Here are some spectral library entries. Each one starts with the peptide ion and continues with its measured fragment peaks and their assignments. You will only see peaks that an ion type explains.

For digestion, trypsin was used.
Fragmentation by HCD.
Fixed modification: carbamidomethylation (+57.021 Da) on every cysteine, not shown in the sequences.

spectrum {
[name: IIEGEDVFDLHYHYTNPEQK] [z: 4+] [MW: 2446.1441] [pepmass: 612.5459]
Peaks
pico 199.181 intens. 100.0 [a2]
pico 227.176 intens. 25.2 [b2]
pico 258.145 intens. 17.5 [y2-NH3]
pico 275.172 intens. 14.2 [y2]
pico 302.099 intens. 10.2 [internal GED]
pico 501.267 intens. 20.9 [y4]
pico 524.270 intens. 20.1 [b5-H2O]
pico 615.309 intens. 11.2 [y5]
pico 658.806 intens. 14.0 [y10²⁺]
pico 715.347 intens. 12.6 [y11²⁺]
pico 716.357 intens. 15.6 [y6]
pico 772.859 intens. 18.1 [y12²⁺]
pico 846.394 intens. 39.2 [y13²⁺]
pico 879.423 intens. 14.1 [y7]
pico 895.933 intens. 9.3 [y14²⁺]
pico 953.449 intens. 15.9 [y15²⁺]
pico 1016.479 intens. 16.7 [y8]
pico 1046.474 intens. 10.6 [y17²⁺]
pico 1179.552 intens. 18.4 [y9]
}
Certainty: 0.99